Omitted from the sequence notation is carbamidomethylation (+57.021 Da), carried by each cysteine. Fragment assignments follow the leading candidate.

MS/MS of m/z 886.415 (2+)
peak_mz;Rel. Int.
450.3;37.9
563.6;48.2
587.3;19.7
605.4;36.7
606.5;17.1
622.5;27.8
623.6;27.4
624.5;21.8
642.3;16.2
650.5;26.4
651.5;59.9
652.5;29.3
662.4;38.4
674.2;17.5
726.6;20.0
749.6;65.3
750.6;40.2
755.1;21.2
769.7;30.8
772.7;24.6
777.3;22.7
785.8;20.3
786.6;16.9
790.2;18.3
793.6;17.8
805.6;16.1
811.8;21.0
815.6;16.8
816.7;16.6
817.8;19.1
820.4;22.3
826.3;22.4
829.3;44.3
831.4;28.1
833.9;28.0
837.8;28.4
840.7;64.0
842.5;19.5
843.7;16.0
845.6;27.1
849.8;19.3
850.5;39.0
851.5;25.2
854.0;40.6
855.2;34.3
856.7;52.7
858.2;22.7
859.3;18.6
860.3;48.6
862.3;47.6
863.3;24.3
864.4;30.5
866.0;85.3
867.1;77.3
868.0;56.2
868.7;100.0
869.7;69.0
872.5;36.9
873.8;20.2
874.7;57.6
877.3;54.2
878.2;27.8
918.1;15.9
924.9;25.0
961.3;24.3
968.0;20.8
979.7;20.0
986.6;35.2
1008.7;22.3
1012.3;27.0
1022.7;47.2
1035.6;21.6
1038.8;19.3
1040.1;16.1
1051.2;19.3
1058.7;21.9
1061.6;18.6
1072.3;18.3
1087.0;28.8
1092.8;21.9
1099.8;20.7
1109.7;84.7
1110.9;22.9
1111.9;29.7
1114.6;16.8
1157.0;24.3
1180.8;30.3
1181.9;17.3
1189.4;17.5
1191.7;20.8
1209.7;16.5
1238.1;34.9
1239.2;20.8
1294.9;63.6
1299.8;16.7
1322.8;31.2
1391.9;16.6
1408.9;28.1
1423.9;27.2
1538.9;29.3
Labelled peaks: 450.3 y4, 563.6 y5, 662.4 y6, 749.6 y7, 750.6 y7+i, 769.7 y15²⁺, 877.3 p-H2O²⁺, 1022.7 y9, 1109.7 y10, 1110.9 y10+i, 1180.8 y11, 1181.9 y11+i, 1191.7 b12-H2O, 1209.7 b12, 1294.9 y13, 1322.8 b13, 1408.9 y14, 1423.9 b14, 1538.9 b15
Candidate: AYENGGASCLSVLTDSK, very strong
Chemical formula: C73H118N20O29S; Monoisotopic mass: 1770.8094 Da; Share of listed intensity explained: 24%; Backbone bonds with an ion: 12 of 16; Source protein: indole-3-glycerol-phosphate synthase (SELMODRAFT_451470, D8RBZ3); Residues: 129-145; Taxon: Selaginella moellendorffii; Order not fixed by the main ion series: A1-Y2, C9-L10, S16-K17

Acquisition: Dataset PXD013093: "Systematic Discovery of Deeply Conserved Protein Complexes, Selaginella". Biological source: Selaginella moellendorffii. The peptides result from digestion with trypsin. Measured on Orbitrap Fusion Lumos. Fragment tolerance: 0.5 m/z.